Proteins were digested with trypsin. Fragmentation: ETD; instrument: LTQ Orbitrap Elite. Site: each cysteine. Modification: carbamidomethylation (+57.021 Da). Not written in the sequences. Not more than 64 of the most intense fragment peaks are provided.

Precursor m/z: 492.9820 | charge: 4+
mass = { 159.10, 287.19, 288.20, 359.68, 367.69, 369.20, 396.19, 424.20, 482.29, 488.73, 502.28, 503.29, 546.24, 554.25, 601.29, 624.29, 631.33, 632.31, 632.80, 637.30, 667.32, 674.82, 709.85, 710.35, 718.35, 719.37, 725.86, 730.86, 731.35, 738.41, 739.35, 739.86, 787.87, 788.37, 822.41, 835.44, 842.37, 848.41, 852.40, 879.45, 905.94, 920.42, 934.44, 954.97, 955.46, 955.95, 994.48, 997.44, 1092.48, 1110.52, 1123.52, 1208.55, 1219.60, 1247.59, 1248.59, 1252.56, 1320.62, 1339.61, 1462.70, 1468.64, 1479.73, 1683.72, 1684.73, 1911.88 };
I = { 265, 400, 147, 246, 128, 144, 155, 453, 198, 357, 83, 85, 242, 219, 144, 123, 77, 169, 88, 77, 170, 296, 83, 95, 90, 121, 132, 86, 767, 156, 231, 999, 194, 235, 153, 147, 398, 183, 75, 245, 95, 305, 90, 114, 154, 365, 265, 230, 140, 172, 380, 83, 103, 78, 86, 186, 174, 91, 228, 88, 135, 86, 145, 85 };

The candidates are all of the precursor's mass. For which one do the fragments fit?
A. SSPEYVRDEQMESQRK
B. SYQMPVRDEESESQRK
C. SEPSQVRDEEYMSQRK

The answer is B.

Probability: 99%
Annotated peaks: 287.19: z2, 288.20: z2+H, 359.68: z6++, 396.19: c3, 424.20: z7++, 488.73: z8++, 502.28: z4, 503.29: z4+H, 546.24: z9++, 631.33: z5, 719.37: z6+H, 787.87: z13++, 788.37: z13++ M+1, 842.37: c14++, 848.41: z7+H, 879.45: c7, 920.42: c15++, 994.48: c8, 1092.48: z9+H, 1123.52: c9, 1252.56: c10, 1468.64: c12, 1683.72: c14, 1684.73: c14 M+1